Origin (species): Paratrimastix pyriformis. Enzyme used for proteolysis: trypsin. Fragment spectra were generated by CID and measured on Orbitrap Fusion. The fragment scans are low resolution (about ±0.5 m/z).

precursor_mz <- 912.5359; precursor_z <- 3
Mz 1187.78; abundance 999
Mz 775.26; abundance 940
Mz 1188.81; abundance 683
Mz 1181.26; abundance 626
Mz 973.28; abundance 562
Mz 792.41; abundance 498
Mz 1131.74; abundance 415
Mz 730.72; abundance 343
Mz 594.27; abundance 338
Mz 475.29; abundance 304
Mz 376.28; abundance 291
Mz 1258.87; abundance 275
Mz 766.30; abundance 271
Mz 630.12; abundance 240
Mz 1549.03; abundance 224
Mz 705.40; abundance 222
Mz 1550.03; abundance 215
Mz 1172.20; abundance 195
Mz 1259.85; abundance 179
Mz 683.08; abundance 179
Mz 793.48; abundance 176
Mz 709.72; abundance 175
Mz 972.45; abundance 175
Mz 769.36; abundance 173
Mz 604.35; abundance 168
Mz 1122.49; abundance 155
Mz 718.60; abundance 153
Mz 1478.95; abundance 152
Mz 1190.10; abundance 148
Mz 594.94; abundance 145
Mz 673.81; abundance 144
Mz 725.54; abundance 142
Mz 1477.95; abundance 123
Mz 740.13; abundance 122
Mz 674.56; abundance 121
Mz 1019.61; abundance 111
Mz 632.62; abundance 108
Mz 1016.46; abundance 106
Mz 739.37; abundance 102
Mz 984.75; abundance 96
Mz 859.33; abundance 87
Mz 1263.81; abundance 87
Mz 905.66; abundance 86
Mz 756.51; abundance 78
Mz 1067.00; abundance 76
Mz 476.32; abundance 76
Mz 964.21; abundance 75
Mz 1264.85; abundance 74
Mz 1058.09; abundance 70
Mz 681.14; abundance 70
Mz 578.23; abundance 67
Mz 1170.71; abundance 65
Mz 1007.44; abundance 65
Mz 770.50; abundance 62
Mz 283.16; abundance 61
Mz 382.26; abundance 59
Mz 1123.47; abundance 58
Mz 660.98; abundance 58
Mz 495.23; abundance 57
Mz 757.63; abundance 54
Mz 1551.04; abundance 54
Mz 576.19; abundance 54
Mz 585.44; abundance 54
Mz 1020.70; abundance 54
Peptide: VETGILRPGQVITIAPANLSTEVK(+229.16) [99%]
Formula: C119[13C]4H212N31[15N]O37 | Precursor mass error: +2.3 ppm | Matched intensity: 60% | Bonds covered: 12 of 23 | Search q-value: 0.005 | Order not shown by the fragments: V1-R7, P8-I12, P16-A17
Assigned peaks: y1 at 376.28, y2 at 475.29, y2 M+1 at 476.32, y9^2 at 594.27, y3 at 604.35, y10^2 at 630.12, b12^2 at 632.62, b13-18^2 at 673.81, b13^2 at 683.08, y4 at 705.40, b14^2 at 739.37, b7 at 769.36, b7 M+1 at 770.50, b15^2 at 775.26, y5 at 792.41, b17^2 at 859.33, y6 at 905.66, b19^2 at 972.45, b20^2 at 1016.46, y7 at 1019.61, y7 M+1 at 1020.70, y9-17 at 1170.71, y9 at 1187.78, y9 M+1 at 1188.81, y10 at 1258.87, y10 M+1 at 1259.85, b12 at 1263.81, b12 M+1 at 1264.85, b14 at 1477.95, b15 at 1549.03, b15 M+1 at 1550.03